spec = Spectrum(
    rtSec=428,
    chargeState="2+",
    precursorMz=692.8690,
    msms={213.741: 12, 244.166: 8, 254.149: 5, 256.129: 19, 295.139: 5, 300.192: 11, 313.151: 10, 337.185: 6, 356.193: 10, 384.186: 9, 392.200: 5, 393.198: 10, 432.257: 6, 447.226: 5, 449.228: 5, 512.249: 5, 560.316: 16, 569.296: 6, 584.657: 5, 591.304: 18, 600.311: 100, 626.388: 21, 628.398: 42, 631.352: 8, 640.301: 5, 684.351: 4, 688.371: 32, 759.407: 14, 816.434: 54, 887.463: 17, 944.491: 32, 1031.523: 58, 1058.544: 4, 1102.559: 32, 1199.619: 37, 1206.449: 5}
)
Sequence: GKPASGAGAGAGAGK[+72.0211]R (medium, 70%)
Measured neutral mass: 1383.723 Da
Annotation: y14(2+) (600.311) | y12 (1031.523) | y9 (816.434) | y14 (1199.619) | y7 (688.371) | y13 (1102.559) | y11 (944.491) | int PAS (256.129) | y14-H2O(2+) (591.304) | y10 (887.463) | y5 (560.316) | y8 (759.407) | int PASG (313.151) | int PASGA (384.186) | y6 (631.352) | b4-NH3 (337.185) | y3 (432.257) | precursor-NH3(2+) (684.351)

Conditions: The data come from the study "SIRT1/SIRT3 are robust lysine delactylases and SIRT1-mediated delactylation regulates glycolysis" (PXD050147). Species sampled: Homo sapiens. Sample conditions: strain: HepG2; material: cells; health: hepatoblastoma; genotype: SIRT1 knockout; extract: lysine lactylation peptide enrichment (pan anti-Kla). Enzyme used for proteolysis: trypsin. For these measurements the instrument was Q Exactive HF and fragmentation was done by HCD.